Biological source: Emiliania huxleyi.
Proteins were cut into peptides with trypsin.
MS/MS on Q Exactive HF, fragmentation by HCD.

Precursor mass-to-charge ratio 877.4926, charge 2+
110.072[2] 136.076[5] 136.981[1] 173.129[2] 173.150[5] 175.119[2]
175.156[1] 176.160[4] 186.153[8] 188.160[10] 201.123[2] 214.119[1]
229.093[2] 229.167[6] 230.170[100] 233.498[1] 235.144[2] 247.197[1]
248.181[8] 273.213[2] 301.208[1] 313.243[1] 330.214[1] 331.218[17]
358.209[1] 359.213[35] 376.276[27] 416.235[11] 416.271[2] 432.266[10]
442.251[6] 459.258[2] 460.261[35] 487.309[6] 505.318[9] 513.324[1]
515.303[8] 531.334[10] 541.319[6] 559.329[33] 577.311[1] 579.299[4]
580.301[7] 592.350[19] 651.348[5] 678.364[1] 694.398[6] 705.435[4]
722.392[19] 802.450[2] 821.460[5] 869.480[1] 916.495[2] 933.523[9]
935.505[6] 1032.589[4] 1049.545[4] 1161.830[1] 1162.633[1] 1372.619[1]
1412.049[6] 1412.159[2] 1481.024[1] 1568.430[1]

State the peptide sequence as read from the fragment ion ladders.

In neutral form, the 2+ precursor at m/z 877.4926 has a mass of 1752.971 Da.

Reading from the C-terminal end, the y series starts at water plus a proton (19.018):
y1 376.276: +357.258 = K(+229.16)
y2 505.318: +129.042 = E
y3 592.350: +87.032 = S
y4 705.435: +113.085 = L/I
y6 933.523: +228.088 = a gap consistent with M + P, or N + N
y7 1032.589: +99.066 = V
Delta mass, final y ion to intact peptide (MH+): 721.39 = an open gap

b series (read from the N-terminus; start 1.007, a proton):
b1 359.213: +358.206 = E with the terminal +229.16
b2 460.261: +101.048 = T
b3 559.329: +99.068 = V
b4 722.392: +163.063 = Y
b5 821.460: +99.068 = V
b6 935.505: +114.045 = N
b7 1049.545: +114.040 = N
b8 1162.633: +113.088 = L/I
Going from the last b ion to the whole peptide (MH+ minus water): 573.33 = an open gap

The match is [TMT6plex]-ETVYVNNLSEK[TMT6plex] (calculated mass 1752.966 Da). These steps cannot tell L from I.

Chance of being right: 0.99
Peak identities:
136.076,immonium Y
173.129,internal TV-28
201.123,internal TV
214.119,internal VN
229.093,internal NN
230.170,cleaved tag
331.218,a1
359.213,b1
376.276,y1
432.266,a2
442.251,b2-18
460.261,b2
487.309,y2-18
505.318,y2
531.334,a3
541.319,b3-18
559.329,b3
592.350,y3
694.398,a4
705.435,y4
722.392,b4
802.450,y5-17
821.460,b5
916.495,y6-17
933.523,y6
935.505,b6
1032.589,y7
1049.545,b7
1162.633,b8